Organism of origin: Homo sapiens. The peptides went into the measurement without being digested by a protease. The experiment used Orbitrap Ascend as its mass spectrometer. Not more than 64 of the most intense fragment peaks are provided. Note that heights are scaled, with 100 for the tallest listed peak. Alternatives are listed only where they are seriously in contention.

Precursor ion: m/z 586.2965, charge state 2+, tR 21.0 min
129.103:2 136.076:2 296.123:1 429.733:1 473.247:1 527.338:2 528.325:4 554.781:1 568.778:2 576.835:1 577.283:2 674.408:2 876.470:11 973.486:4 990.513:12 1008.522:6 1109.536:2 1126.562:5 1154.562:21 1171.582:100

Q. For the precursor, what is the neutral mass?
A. The calculation (m/z − 1.00728) × 2 returns 1170.578 Da.

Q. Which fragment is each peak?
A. 296.123 [y2]; 527.338 [b4]; 674.408 [b5]; 876.470 [b7]; 990.513 [b8]; 429.733 [b7-H2O++]; 973.486 [b8-NH3]; 577.283 [parent-H2O++]; 1171.582 [parent]; 136.076 [imm. Y]

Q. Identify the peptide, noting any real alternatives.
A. RKNKFSDNY
Certainty: 0.99

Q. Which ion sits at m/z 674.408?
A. m/z 674.408, ion b5, the first 5 residues (RKNKF), charge 1+.

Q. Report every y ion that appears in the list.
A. y2.